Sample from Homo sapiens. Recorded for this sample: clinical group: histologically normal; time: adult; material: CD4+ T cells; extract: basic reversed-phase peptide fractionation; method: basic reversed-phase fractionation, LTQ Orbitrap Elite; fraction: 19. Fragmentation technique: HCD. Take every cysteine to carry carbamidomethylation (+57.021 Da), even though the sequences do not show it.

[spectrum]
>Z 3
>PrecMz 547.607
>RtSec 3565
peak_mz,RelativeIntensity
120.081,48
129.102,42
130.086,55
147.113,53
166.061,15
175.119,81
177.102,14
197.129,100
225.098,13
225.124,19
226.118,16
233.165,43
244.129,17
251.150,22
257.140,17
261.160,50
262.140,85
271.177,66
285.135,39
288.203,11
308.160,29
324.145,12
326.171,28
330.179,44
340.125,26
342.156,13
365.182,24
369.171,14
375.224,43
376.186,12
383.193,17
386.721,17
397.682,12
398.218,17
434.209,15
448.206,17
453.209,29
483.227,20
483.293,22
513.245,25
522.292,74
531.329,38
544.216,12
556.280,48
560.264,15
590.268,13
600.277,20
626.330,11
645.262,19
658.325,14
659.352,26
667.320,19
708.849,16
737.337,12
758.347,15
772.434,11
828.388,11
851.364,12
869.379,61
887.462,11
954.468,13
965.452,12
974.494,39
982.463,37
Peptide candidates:
#1 (pyro)-QLTGFHSDLHFLDK	almost certain
Intensity explained: 74%
Bonds covered: 12 of 13
Labelled peaks: {"120.081": "imm(F)", "129.102": "y1-H2O", "130.086": "y1-NH3", "147.113": "y1", "197.129": "a2", "225.098": "int(HS)", "225.124": "b2", "233.165": "int(FL-CO)", "244.129": "y2-H2O", "251.150": "int(LH)", "257.140": "int(FH-CO)", "261.160": "int(FL)", "262.140": "y2", "285.135": "int(FH)", "308.160": "b3-H2O", "326.171": "b3", "330.179": "y5²⁺", "340.125": "int(HSD)", "342.156": "int(GFH)", "365.182": "b4-H2O", "375.224": "y3", "376.186": "int(FLD)", "383.193": "b4", "386.721": "y6²⁺", "398.218": "int(LHF)", "453.209": "int(HSDL)", "513.245": "int(DLHF)", "522.292": "y4", "556.280": "y9²⁺", "560.264": "b10²⁺", "658.325": "y11²⁺", "659.352": "y5", "667.320": "b6", "708.849": "y12²⁺", "772.434": "y6", "851.364": "b8-H2O", "869.379": "b8", "887.462": "y7", "954.468": "a9", "974.494": "y8", "982.463": "b9"}